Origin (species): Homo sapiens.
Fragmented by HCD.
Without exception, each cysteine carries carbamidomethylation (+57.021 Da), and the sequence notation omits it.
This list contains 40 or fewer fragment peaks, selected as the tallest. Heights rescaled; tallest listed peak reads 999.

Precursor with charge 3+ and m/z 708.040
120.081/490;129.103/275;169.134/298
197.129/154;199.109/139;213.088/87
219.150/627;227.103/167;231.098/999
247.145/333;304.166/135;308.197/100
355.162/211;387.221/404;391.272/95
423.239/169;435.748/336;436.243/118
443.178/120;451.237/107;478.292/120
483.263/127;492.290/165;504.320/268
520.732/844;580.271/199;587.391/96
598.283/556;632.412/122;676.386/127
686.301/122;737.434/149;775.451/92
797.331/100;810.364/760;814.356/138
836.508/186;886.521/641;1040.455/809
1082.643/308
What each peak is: [(231.098, "y2 +PD"), (443.178, "y4 +PD"), (686.301, "y6 +KD"), (814.356, "y7 +Q"), (1040.455, "y9 +PE"), (520.732, "y9++"), (247.145, "b2 +VF"), (304.166, "b3 +G"), (451.237, "b4 +F"), (676.386, "b6 +KP"), (387.221, "b7++ +P"), (886.521, "b8 +I"), (492.290, "b9++ +P"), (1082.643, "b10 +V"), (213.088, "y2-H2O"), (797.331, "y7-NH3"), (219.150, "a2"), (423.239, "a4"), (169.134, "internal PV-CO"), (197.129, "internal PV"), (199.109, "internal PE-CO"), (227.103, "internal PE"), (308.197, "internal PPI"), (355.162, "internal PEQ"), (504.320, "internal PPIPV"), (598.283, "internal PEQKD"), (120.081, "imm. F")]
Proposed peptide: VFGFKPPIPVPEQKDPDPD - 90%
Theoretical neutral mass: 2121.0783 Da
Share of listed intensity explained: 76%
Cleavages seen: 12 of 18
Protein match: Glucose 1,6-bisphosphate synthase (PGM2L1, Q6PCE3)
Residues: 279-297
Taxon: Homo sapiens
Measured neutral mass: 2121.098 Da
Stretches of unproven order: V1-F2, K5-P6, P11-E12, K14-D15, P16-D17, P18-D19